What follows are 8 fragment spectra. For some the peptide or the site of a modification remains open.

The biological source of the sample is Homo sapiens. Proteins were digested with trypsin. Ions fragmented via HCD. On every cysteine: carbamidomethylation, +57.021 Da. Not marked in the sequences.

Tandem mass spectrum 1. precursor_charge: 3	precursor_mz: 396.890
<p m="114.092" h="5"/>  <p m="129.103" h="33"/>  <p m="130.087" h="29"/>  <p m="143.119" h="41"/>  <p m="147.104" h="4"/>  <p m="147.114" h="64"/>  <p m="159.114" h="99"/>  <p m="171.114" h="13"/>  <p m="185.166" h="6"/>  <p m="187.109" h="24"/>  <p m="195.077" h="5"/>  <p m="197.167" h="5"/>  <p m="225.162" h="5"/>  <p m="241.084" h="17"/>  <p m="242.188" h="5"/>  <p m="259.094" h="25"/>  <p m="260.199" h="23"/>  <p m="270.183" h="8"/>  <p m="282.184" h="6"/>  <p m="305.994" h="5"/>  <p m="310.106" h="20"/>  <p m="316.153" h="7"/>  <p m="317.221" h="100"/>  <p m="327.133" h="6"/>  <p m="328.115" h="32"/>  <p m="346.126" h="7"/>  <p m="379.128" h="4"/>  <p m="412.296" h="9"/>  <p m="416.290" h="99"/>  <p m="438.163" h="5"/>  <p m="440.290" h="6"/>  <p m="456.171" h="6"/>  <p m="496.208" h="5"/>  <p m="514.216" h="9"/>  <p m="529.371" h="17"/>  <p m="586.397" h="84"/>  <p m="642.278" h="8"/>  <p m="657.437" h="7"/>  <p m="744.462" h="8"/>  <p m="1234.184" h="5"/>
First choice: SVEESAGLVGLK
Reliability: 99%
Mods: none
Calculated monoisotopic mass: 1187.6398 Da
Observed mass: 1187.648 Da
Ion assignments: 147.114 y1; 260.199 y2; 317.221 y3; 159.114 y3^2; 416.290 y4; 529.371 y5; 586.397 y6; 657.437 y7; 744.462 y8; 187.109 b2; 316.153 b3; 129.103 y1-18; 130.087 y1-17; 242.188 y2-18; 514.216 b5-18; 642.278 b7-18; 143.119 int GL-28; 171.114 int GL; 241.084 int EE-18; 259.094 int EE; 270.183 int GLV; 328.115 int EES-18; 346.126 int EES

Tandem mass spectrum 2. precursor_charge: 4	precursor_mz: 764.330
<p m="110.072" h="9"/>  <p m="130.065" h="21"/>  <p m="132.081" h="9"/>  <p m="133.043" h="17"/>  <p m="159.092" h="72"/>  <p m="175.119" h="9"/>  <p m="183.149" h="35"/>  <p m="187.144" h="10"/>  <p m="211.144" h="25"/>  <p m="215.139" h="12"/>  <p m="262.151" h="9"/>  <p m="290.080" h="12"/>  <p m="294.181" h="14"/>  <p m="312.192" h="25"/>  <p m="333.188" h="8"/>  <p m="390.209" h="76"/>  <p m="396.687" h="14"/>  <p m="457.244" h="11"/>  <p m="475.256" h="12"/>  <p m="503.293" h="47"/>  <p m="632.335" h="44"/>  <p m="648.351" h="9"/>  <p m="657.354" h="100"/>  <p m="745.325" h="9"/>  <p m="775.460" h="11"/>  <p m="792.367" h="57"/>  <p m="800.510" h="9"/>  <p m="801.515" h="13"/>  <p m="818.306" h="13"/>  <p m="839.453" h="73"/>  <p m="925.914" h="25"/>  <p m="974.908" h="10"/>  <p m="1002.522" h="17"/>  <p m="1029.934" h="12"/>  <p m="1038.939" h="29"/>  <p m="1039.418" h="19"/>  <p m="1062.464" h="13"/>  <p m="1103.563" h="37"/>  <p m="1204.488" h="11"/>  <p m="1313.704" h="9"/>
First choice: STHTGSSCIGTDPNRN(deam)FDAGWCEIGASR
Reliability: 50%
Alternatives: STHTGSSCIGTDPN(deam)RNFDAGWCEIGASR (confidence 40%)
Observed mass: 3053.291 Da
Ion assignments (best match): 175.119 y1; 262.151 y2; 333.188 y3; 390.209 y4; 503.293 y5; 632.335 y6; 792.367 y7; 396.687 y7^2; 925.914 y16^2; 1062.464 y19^2; 818.306 b8; 1204.488 b12; 974.908 b18^2; 1038.939 b20^2; 1029.934 b20-18^2; 290.080 int CE; 745.325 int PNRN(deam)FD; 110.072 immonium H; 133.043 immonium C(cam); 159.092 immonium W

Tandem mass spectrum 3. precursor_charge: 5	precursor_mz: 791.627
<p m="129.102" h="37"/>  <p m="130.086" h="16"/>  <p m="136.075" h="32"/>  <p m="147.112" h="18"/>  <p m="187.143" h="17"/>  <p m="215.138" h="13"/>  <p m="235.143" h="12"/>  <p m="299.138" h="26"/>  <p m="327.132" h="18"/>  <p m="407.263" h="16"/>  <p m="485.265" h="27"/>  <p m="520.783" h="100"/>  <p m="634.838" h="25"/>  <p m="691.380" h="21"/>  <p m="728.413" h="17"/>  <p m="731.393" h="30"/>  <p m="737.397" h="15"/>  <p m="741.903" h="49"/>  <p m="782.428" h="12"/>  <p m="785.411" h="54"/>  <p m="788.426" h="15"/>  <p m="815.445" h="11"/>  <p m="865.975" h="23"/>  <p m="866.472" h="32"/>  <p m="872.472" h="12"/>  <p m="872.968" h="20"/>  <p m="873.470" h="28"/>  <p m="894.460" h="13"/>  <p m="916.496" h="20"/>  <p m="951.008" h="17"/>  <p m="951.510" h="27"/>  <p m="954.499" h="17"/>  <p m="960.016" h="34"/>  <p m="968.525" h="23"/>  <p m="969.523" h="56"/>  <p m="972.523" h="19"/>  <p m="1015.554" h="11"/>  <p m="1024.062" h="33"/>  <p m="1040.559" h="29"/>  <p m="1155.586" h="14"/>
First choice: (ac)-ERGITIDISLWKFETSKYYVTIIDAPGHRDFIK
Reliability: 85%
Mods: acetylation on the N-terminus
Calculated monoisotopic mass: 3953.0727 Da
Observed mass: 3953.099 Da
Ion assignments: 147.112 y1; 407.263 y3; 815.445 y6; 872.472 y7; 969.523 y8; 485.265 y8^2; 1040.559 y9; 520.783 y9^2; 1155.586 y10; 634.838 y11^2; 691.380 y12^2; 741.903 y13^2; 872.968 y15^2; 954.499 y16^2; 129.102 y1-18; 130.086 y1-17; 951.510 y8-18; 782.428 y14-18^2; 187.143 int IT-28; 215.138 int IT; 299.138 int YY-28; 327.132 int YY; 136.075 immonium Y; 873.470 y15^2 isotope

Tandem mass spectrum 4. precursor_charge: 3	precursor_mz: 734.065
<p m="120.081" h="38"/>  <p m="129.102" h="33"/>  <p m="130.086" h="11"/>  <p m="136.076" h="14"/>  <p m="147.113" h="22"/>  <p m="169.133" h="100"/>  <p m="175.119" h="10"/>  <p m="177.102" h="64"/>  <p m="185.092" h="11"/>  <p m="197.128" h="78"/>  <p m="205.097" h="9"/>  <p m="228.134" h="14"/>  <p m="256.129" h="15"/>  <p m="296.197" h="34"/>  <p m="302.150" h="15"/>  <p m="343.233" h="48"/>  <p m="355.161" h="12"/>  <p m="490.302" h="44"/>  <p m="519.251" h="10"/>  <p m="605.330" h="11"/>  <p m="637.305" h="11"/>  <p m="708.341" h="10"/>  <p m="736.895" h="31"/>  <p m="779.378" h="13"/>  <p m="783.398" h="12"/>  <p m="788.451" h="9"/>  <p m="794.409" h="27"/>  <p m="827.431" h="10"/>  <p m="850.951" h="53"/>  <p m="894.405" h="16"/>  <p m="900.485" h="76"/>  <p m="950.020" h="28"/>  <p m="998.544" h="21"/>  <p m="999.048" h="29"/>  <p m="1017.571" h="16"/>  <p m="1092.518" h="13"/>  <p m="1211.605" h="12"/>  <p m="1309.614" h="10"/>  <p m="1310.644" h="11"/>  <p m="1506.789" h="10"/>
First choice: GFPVVLDSPRDGNLKDFPVK
Reliability: 99%
Mods: none
Calculated monoisotopic mass: 2199.1688 Da
Observed mass: 2199.173 Da
Ion assignments: 147.113 y1; 343.233 y3; 490.302 y4; 605.330 y5; 1017.571 y9; 736.895 y13^2; 794.409 y14^2; 850.951 y15^2; 900.485 y16^2; 950.020 y17^2; 998.544 y18^2; 205.097 b2; 302.150 b3; 129.102 y1-18; 130.086 y1-17; 177.102 a2; 169.133 int PV-28; 185.092 int SP; 197.128 int PV; 228.134 int NL; 296.197 int PVV; 120.081 immonium F; 999.048 y18^2 isotope

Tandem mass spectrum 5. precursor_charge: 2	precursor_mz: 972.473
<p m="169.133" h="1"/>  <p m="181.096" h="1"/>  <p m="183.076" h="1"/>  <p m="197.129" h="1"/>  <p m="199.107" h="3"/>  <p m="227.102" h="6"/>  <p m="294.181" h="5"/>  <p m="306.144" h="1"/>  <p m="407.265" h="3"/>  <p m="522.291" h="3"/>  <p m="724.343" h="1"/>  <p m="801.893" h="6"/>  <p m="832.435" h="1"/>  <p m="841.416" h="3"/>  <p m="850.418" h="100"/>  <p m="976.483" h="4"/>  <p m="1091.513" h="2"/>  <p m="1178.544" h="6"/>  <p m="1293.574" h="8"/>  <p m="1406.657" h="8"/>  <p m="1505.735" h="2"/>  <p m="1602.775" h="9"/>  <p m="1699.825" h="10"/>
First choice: (ac)-TTPPVLDSDGSFFLYSR
Reliability: 99%
Mods: acetylation on the N-terminus
Calculated monoisotopic mass: 1942.9313 Da
Observed mass: 1942.931 Da
Ion assignments: 832.435 y6; 976.483 y8; 1091.513 y9; 1178.544 y10; 1293.574 y11; 1505.735 y13; 1602.775 y14; 801.893 y14^2; 1699.825 y15; 850.418 y15^2; 1406.657 b13; 841.416 y15-18^2; 227.102 b2-18; 169.133 int PV-28; 181.096 int TP-18; 197.129 int PV; 199.107 int TP; 294.181 int PPV; 407.265 int PPVL; 522.291 int PPVLD

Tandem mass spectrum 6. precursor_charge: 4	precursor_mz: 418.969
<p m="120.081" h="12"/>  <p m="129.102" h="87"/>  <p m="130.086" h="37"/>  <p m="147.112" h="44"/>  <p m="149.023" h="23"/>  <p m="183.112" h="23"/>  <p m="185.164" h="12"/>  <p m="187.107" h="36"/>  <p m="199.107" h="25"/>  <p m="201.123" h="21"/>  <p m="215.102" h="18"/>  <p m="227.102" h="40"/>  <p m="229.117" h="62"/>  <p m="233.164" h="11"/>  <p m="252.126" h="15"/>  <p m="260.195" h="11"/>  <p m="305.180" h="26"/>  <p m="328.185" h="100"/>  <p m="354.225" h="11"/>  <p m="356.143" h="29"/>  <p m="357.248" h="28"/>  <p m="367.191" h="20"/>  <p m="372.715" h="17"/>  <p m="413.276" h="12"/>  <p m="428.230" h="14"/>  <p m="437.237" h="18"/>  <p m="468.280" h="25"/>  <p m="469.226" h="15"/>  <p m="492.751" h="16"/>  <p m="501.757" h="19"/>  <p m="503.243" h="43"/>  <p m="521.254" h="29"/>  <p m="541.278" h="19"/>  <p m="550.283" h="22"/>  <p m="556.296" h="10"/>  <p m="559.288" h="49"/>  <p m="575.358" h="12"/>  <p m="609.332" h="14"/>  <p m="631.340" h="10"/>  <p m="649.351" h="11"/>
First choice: IDVLDPEELKSESAK
Reliability: 99%
Mods: none
Calculated monoisotopic mass: 1671.8567 Da
Observed mass: 1671.847 Da
Ion assignments: 147.112 y1; 305.180 y3; 521.254 y5; 649.351 y6; 559.288 y10^2; 229.117 b2; 328.185 b3; 556.296 b5; 129.102 y1-18; 130.086 y1-17; 503.243 y5-18; 252.126 y5-18^2; 631.340 y6-18; 372.715 y7-18^2; 437.237 y8-18^2; 501.757 y9-18^2; 550.283 y10-18^2; 201.123 a2; 187.107 int DV-28; 199.107 int PE-28; 215.102 int DV; 227.102 int PE; 356.143 int PEE; 469.226 int PEEL

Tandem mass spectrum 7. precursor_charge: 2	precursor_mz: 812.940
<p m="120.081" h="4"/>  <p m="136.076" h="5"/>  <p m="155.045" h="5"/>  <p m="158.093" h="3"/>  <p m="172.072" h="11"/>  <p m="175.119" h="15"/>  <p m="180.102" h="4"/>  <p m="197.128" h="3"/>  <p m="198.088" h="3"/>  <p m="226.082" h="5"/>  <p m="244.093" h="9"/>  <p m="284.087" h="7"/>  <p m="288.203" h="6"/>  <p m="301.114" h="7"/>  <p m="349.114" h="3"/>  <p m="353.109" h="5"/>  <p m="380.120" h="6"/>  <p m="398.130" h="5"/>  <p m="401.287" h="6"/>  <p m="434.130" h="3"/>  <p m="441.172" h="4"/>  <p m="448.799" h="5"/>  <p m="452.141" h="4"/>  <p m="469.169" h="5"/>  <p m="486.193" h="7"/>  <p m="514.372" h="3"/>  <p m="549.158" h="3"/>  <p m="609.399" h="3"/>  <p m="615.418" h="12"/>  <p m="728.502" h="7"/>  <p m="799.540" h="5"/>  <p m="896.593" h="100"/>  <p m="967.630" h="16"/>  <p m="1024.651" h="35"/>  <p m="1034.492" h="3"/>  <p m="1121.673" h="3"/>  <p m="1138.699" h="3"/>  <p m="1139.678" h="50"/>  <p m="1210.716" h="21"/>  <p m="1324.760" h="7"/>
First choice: GNENAN(deam)GAPAITLLIR
Reliability: 99%
Mods: deamidation on N6
Calculated monoisotopic mass: 1623.8580 Da
Observed mass: 1623.865 Da
Ion assignments: 175.119 y1; 288.203 y2; 401.287 y3; 514.372 y4; 615.418 y5; 728.502 y6; 799.540 y7; 896.593 y8; 448.799 y8^2; 967.630 y9; 1024.651 y10; 1139.678 y11; 1210.716 y12; 1324.760 y13; 172.072 b2; 301.114 b3; 486.193 b5; 158.093 y1-17; 1121.673 y11-18; 155.045 b2-17; 284.087 b3-17; 398.130 b4-17; 469.169 b5-17; 226.082 int NE-18; 244.093 int NE; 609.399 int PAITLL

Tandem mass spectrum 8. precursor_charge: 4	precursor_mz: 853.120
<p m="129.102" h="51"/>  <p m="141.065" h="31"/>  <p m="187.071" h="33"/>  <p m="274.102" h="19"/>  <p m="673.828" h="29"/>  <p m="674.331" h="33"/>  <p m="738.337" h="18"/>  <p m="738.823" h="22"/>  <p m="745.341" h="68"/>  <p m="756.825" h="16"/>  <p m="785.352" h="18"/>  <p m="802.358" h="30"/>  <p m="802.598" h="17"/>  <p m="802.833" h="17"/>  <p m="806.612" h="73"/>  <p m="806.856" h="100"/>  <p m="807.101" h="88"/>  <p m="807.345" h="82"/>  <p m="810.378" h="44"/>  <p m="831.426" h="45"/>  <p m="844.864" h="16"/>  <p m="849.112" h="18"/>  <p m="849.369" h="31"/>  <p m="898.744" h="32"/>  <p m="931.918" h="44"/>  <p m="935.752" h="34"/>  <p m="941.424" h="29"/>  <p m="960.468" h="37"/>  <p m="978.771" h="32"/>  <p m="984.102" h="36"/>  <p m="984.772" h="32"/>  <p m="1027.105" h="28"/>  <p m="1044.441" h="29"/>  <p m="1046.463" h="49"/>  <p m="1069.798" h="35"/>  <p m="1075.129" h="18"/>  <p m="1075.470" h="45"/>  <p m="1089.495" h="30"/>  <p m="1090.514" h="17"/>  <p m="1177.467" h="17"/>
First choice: ADSGEEENTKN(deam)GGEKGADSGEEKEEGINREDK
Reliability: 75%
Alternatives: ADSGEEEN(deam)TKNGGEKGADSGEEKEEGINREDK (confidence 15%)
Observed mass: 3408.451 Da
Ion assignments (best match): 831.426 y7; 960.468 y8; 673.828 y11^2; 810.378 y14^2; 931.918 y17^2; 745.341 y21^3; 984.102 y27^3; 1027.105 y28^3; 1075.129 y30^3; 187.071 b2; 274.102 b3; 802.833 b16^2; 129.102 y1-18; 674.331 y11^2 isotope; 1075.470 y30^3 isotope